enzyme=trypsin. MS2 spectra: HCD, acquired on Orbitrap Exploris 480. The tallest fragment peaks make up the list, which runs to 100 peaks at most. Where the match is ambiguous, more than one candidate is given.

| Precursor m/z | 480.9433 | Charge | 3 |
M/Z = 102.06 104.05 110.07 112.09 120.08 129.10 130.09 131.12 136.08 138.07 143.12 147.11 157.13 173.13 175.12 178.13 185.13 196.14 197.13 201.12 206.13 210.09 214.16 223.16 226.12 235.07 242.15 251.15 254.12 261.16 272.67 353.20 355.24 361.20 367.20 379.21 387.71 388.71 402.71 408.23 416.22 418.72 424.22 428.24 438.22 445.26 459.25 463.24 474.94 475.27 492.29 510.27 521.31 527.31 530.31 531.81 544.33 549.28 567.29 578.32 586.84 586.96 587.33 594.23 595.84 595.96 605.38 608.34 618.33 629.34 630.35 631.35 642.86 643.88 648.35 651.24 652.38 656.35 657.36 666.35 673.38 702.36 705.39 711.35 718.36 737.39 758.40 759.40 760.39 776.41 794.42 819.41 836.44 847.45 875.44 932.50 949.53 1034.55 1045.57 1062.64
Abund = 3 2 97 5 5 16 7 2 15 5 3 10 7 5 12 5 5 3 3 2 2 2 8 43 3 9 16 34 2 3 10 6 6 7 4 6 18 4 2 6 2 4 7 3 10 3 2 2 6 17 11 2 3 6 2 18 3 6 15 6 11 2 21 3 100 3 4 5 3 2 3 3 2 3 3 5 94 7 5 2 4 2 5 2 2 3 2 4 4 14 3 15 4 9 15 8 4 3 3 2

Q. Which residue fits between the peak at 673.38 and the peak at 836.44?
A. The distance between the peaks is 163.06, which fits the residue mass of tyrosine (Y), 163.06.

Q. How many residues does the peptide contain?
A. 11 residues in total.

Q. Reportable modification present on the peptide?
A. No, none to report.

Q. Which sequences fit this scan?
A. HLQIIYEVNRR, 0.99

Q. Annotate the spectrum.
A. 102.06 immonium E, 110.07 immonium H, 112.09 immonium R-NH3, 136.08 immonium Y, 175.12 y1, 214.16 internal LQ-CO, 223.16 a2, 242.15 internal LQ, 251.15 b2, 272.67 y4^2, 355.24 internal LQI, 361.20 b3-H2O, 379.21 b3, 418.72 y6^2, 428.24 y3-NH3, 445.26 y3, 474.94 precursor-H2O^3, 475.27 y7^2, 492.29 b4, 527.31 y4-NH3, 531.81 y8^2, 544.33 y4, 586.84 y9-H2O^2, 587.33 y9-NH3^2, 595.84 y9^2, 605.38 b5, 643.88 y10-NH3^2, 652.38 y10^2, 656.35 y5-NH3, 673.38 y5, 819.41 y6-NH3, 836.44 y6, 932.50 y7-NH3, 949.53 y7

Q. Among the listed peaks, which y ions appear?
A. y1, y3, y4, y5, y6, y7, y8, y9 and y10.

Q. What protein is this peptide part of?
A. Alpha-1,4 glucan phosphorylase (C3Y92_18205, A0A4P6HP61, Solidesulfovibrio carbinolicus), residues 385 to 395.

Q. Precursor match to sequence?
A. Expected m/z 480.9405; deviation +5.8 ppm.

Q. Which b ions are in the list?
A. b2, b3, b4 and b5.